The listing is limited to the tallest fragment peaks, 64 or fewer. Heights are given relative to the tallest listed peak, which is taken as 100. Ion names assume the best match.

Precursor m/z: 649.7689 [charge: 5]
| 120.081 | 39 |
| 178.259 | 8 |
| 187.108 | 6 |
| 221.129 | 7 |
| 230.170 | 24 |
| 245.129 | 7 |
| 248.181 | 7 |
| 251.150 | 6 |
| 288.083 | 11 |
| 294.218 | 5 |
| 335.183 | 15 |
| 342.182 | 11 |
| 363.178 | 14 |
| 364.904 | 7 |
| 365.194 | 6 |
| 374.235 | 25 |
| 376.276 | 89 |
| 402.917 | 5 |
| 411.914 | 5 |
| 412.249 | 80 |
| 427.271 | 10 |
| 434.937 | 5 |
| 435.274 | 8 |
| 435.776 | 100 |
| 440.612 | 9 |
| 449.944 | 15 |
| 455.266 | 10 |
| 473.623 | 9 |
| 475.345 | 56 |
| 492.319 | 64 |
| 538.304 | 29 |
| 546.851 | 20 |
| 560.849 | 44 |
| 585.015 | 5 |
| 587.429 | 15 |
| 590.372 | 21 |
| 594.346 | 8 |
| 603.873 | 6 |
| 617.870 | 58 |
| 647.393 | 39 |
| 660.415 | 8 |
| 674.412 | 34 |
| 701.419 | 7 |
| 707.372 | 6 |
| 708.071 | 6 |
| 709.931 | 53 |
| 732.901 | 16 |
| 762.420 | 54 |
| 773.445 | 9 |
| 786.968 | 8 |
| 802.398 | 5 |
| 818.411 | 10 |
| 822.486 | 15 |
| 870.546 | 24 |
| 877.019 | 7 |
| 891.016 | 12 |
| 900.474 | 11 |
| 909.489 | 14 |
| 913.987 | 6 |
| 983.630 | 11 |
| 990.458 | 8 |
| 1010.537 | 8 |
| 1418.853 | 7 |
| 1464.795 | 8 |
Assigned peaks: 435.776: b4^2, 376.276: y1, 412.249: b7^3, 492.319: b5^2, 617.870: b7^2, 475.345: y2, 762.420: y5, 709.931: b9^2, 560.849: b6^2, 120.081: imm F, 647.393: y4, 674.412: b8^2, 374.235: b6^3, 870.546: b4, 230.170: whole tag, 590.372: y3, 732.901: y11^2, 822.486: b12^2, 449.944: b8^3, 587.429: b1, 363.178: PGAH internal, 909.489: y6, 891.016: b13^2, 288.083: N[Deamidated]GD internal, 983.630: b5, 342.182: PPF internal, 455.266: PPFL internal, 473.623: b9^3, 786.968: b11^2, 1010.537: y7, 1464.795: y11, 594.346: b13^3, 701.419: b9-NH3^2, 1418.853: b9, 245.129: PF internal, 708.071: b16^3, 251.150: LH internal, 365.194: LHN internal, 913.987: y15^2, 294.218: b1^2
Suggested sequence: [TMT6plex]-K[TMT6plex]PADLHNLAPGAHPPFLTFN[Deamidated]GDVK[TMT6plex], confident
Modifications: a TMT 6/10/11-plex tag on the N-terminus, a TMT 6/10/11-plex tag on K1, deamidation on N20 and a TMT 6/10/11-plex tag on K24
Monoisotopic mass: 3243.8013 Da
Precursor error: +2.1 ppm
Explained intensity: 83%
Cleavages seen: 18 of 23
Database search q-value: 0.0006
Precursor neutral mass: 3243.808 Da
Order not shown by the fragments: P2-D4, P10-G11, P14-F16

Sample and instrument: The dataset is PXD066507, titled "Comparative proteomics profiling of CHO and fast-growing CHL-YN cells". Source organism: Cricetulus griseus. Experimental condition: tmt channels: CHO-K1-IgG cells, CHL-YN-IgG cells, lung tissue (triplicates); fraction: 12. The proteins underwent trypsin digestion. Fragmentation by HCD; spectra measured on Orbitrap Fusion Lumos.